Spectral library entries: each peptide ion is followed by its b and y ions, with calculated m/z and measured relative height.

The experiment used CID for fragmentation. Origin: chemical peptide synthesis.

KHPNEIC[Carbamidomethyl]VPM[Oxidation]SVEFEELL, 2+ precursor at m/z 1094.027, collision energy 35
363.214|0.01 = b3
374.229|0.01 = y3
477.257|0.01 = b4
503.271|0.02 = y4
538.271|0.01 = b9++
606.299|0.02 = b5
650.340|0.03 = y5
655.305|0.02 = b11++
719.383|0.07 = b6
769.361|0.04 = b13++
779.382|0.04 = y6
842.895|0.03 = b14++
878.451|0.02 = y7
879.414|0.08 = b7
907.416|0.15 = b15++
965.483|0.07 = y8
971.937|0.45 = b16++
978.483|0.57 = b8
1028.479|1.00 = b17++
1029.979|0.08 = y17++
1075.535|0.28 = b9
1112.518|0.01 = y9
1209.571|0.42 = y10
1222.571|0.05 = b10
1308.639|0.04 = y11
1309.603|0.03 = b11
1408.671|0.12 = b12
1468.670|0.05 = y12
1537.714|0.05 = b13
1581.754|0.04 = y13
1684.782|0.02 = b14
1710.797|0.01 = y14
1813.825|0.01 = b15
1824.839|0.01 = y15
1921.892|0.07 = y16

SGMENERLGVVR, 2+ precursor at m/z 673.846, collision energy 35
274.187|0.15 = y2
276.101|0.06 = b3
350.235|0.30 = y6++
373.256|0.11 = y3
405.144|0.10 = b4
414.756|0.07 = y7++
430.277|0.54 = y4
459.211|0.04 = b8++
471.778|1.00 = y8++
487.722|0.04 = b9++
519.187|0.06 = b5
536.299|0.10 = y9++
537.256|0.09 = b10++
543.361|0.71 = y5
586.790|0.04 = b11++
601.819|0.15 = y10++
630.330|0.16 = y11++
648.229|0.14 = b6
699.462|0.24 = y6
804.331|0.29 = b7
828.505|0.03 = y7
917.415|0.14 = b8
942.548|0.04 = y8
974.436|0.15 = b9
1071.591|0.05 = y9
1073.504|0.47 = b10
1172.573|0.93 = b11
1202.631|0.01 = y10

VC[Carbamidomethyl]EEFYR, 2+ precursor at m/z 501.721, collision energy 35
175.119|0.02 = y1
260.106|0.29 = b2
338.182|0.07 = y2
372.172|0.01 = y5++
389.149|0.08 = b3
452.187|0.42 = y6++
485.251|0.12 = y3
518.192|0.04 = b4
614.293|0.23 = y4
665.260|0.02 = b5
743.336|1.00 = y5
828.323|0.02 = b6
903.367|0.15 = y6

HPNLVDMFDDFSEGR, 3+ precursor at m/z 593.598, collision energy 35
175.085|0.02 = b3++
175.119|0.02 = y1
181.095|0.01 = y3++
232.140|0.19 = y2
235.119|0.06 = b2
281.161|0.04 = b5++
298.145|0.10 = y5++
338.674|0.02 = b6++
349.162|0.02 = b3
355.659|0.08 = y6++
361.183|0.36 = y3
404.195|0.11 = b7++
413.172|0.19 = y7++
448.215|0.92 = y4
462.246|0.20 = b4
477.729|0.46 = b8++
486.707|0.29 = y8++
535.242|0.39 = b9++
552.227|0.09 = y9++
561.314|0.27 = b5
595.283|0.01 = y5
659.274|0.15 = y11++
666.290|1.00 = b11++
676.341|0.27 = b6
709.806|0.27 = b12++
710.310|0.65 = y6
772.838|0.07 = y13++
774.327|0.09 = b13++
802.838|0.08 = b14++
807.382|0.80 = b7
821.364|0.03 = y14++
825.337|0.53 = y7
954.450|0.17 = b8
972.406|0.11 = y8
1069.477|0.04 = b9
1103.446|0.01 = y9
1184.504|0.10 = b10
1218.473|0.02 = y10
1331.573|0.01 = b11

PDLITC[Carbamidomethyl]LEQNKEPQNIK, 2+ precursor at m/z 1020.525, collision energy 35
326.171|0.10 = b3
374.240|0.07 = y3
439.255|0.08 = b4
502.298|0.02 = y4
540.303|0.04 = b5
599.351|1.00 = y5
614.320|0.01 = y10++
700.333|0.08 = b6
721.353|0.02 = b12++
728.394|0.26 = y6
750.877|0.05 = y12++
769.880|0.03 = b13++
801.401|0.19 = y13++
813.417|0.10 = b7
833.909|0.04 = b14++
856.489|0.20 = y7
857.943|0.13 = y14++
890.930|0.25 = b15++
914.485|0.93 = y15++
942.460|0.20 = b8
947.472|0.39 = b16++
970.532|0.24 = y8
971.999|0.13 = y16++
1070.519|0.16 = b9
1098.590|0.16 = y9
1184.562|0.13 = b10
1227.633|0.26 = y10
1312.657|0.22 = b11
1340.717|0.14 = y11
1441.699|0.93 = b12
1500.748|0.17 = y12
1538.752|0.02 = b13
1601.795|0.26 = y13
1666.811|0.09 = b14
1714.879|0.01 = y14
1780.853|0.03 = b15
1893.938|0.01 = b16

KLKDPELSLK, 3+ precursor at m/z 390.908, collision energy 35
147.113|0.05 = y1
174.118|0.01 = y3++
230.660|0.01 = y4++
242.186|0.04 = b2
243.158|0.07 = b4++
260.197|0.02 = y2
291.684|0.01 = b5++
295.181|0.01 = y5++
343.708|1.00 = y6++
347.229|0.22 = y3
356.205|0.06 = b6++
370.281|0.01 = b3
401.221|0.01 = y7++
412.747|0.04 = b7++
456.263|0.03 = b8++
460.313|0.21 = y4
465.269|0.12 = y8++
485.308|0.10 = b4
512.805|0.07 = b9++
521.811|0.62 = y9++
582.361|0.01 = b5
589.356|0.02 = y5
686.408|0.13 = y6
711.404|0.01 = b6
801.435|0.05 = y7
824.488|0.01 = b7
911.520|0.01 = b8
929.530|0.01 = y8

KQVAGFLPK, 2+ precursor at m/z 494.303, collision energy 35
147.113|0.02 = y1
214.137|0.01 = b4++
242.648|0.01 = b5++
244.166|0.38 = y2
257.161|0.05 = b2
281.173|0.01 = y5++
316.692|0.01 = y6++
356.229|0.06 = b3
357.250|0.10 = y3
366.226|0.01 = y7++
372.724|0.01 = b7++
421.250|0.26 = b8++
427.266|0.04 = b4
430.255|0.04 = y8++
484.288|0.03 = b5
504.318|0.02 = y4
561.340|0.10 = y5
631.356|0.06 = b6
632.377|0.32 = y6
731.445|0.72 = y7
744.440|0.56 = b7
841.493|0.05 = b8
859.504|1.00 = y8

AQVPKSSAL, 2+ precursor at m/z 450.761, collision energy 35
132.102|0.01 = y1
200.103|0.53 = b2
203.139|0.01 = y2
253.153|0.01 = y5++
262.663|0.01 = b5++
290.171|0.01 = y3
299.171|0.44 = b3
301.679|0.01 = y6++
351.213|0.01 = y7++
377.203|0.01 = y4
385.214|0.03 = b8++
396.224|0.01 = b4
415.243|0.02 = y8++
505.298|0.01 = y5
524.319|0.01 = b5
602.351|1.00 = y6
611.351|0.01 = b6
698.383|0.01 = b7
701.419|0.48 = y7
769.420|0.09 = b8
829.478|0.01 = y8

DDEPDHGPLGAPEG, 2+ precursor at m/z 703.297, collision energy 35
205.082|0.01 = y2
231.061|0.01 = b2
302.135|0.55 = y3
360.104|0.02 = b3
373.172|0.04 = y4
430.193|0.07 = y5
432.162|0.01 = b8++
457.157|0.01 = b4
475.222|0.01 = y10++
517.215|0.01 = b10++
523.749|0.07 = y11++
543.277|0.01 = y6
552.733|0.02 = b11++
572.183|0.01 = b5
588.270|0.03 = y12++
601.260|0.07 = b12++
640.330|0.01 = y7
645.784|0.02 = y13++
665.781|0.17 = b13++
697.352|0.01 = y8
709.242|0.01 = b6
766.264|0.01 = b7
834.410|0.01 = y9
863.317|0.01 = b8
949.437|0.01 = y10
976.401|0.26 = b9
1033.422|0.08 = b10
1046.490|0.07 = y11
1104.459|1.00 = b11
1175.533|0.01 = y12
1201.512|0.01 = b12

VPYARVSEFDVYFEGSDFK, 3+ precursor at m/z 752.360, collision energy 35
248.624|0.01 = y4++
277.134|0.02 = y5++
294.169|0.12 = b5++
294.181|0.12 = y2
341.656|0.01 = y6++
360.192|0.01 = b3
387.219|0.01 = b7++
409.208|0.04 = y3
415.190|0.07 = y7++
431.229|0.01 = b4
451.740|0.03 = b8++
496.240|0.20 = y4
496.722|0.20 = y8++
525.274|0.06 = b9++
546.256|0.04 = y9++
553.262|0.47 = y5
582.788|0.70 = b10++
587.330|0.06 = b5
603.769|0.02 = y10++
632.322|0.28 = b11++
677.304|0.08 = y11++
682.304|0.47 = y6
686.398|0.05 = b6
713.854|0.45 = b12++
741.825|0.02 = y12++
773.430|0.07 = b7
785.341|0.04 = y13++
787.388|0.12 = b13++
829.373|0.91 = y7
834.875|0.02 = y14++
851.909|0.29 = b14++
902.473|0.08 = b8
912.926|0.03 = y15++
923.936|0.04 = b16++
948.444|0.08 = y16++
992.436|1.00 = y8
1049.542|0.04 = b9
1091.504|0.19 = y9
1164.568|0.25 = b10
1206.531|0.06 = y10
1263.637|0.20 = b11
1353.600|0.03 = y11
1426.700|0.06 = b12
1482.642|0.01 = y12
1569.674|0.01 = y13
1573.769|0.01 = b13
1668.743|0.01 = y14
1759.833|0.01 = b15

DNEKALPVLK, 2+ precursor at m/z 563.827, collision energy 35
230.077|0.10 = b2
260.197|0.16 = y2
279.630|0.01 = b5++
285.205|0.01 = y5++
336.172|0.01 = b6++
359.120|0.14 = b3
359.265|0.14 = y3
384.698|0.08 = b7++
384.771|0.08 = y7++
434.232|0.04 = b8++
449.292|0.08 = y8++
456.318|0.52 = y4
487.215|0.05 = b4
490.774|0.01 = b9++
506.314|1.00 = y9++
558.252|0.05 = b5
569.402|0.11 = y5
640.439|0.76 = y6
671.336|0.27 = b6
768.389|0.43 = b7
768.534|0.43 = y7
867.457|0.32 = b8
897.577|0.10 = y8
980.541|0.29 = b9
1011.620|0.01 = y9

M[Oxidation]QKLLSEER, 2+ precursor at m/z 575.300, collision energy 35
175.119|0.07 = y1
259.144|0.05 = b4++
276.101|0.16 = b2
304.162|0.49 = y2
317.164|0.01 = y5++
359.202|0.01 = b6++
373.706|0.02 = y6++
404.196|0.09 = b3
423.723|0.01 = b7++
433.204|0.06 = y3
437.753|0.13 = y7++
488.244|0.01 = b8++
501.783|0.02 = y8++
517.280|0.18 = b4
520.236|0.47 = y4
630.364|0.13 = b5
633.320|0.72 = y5
717.396|0.03 = b6
746.404|1.00 = y6
846.439|0.27 = b7
874.499|0.49 = y7
975.482|0.07 = b8
1002.558|0.03 = y8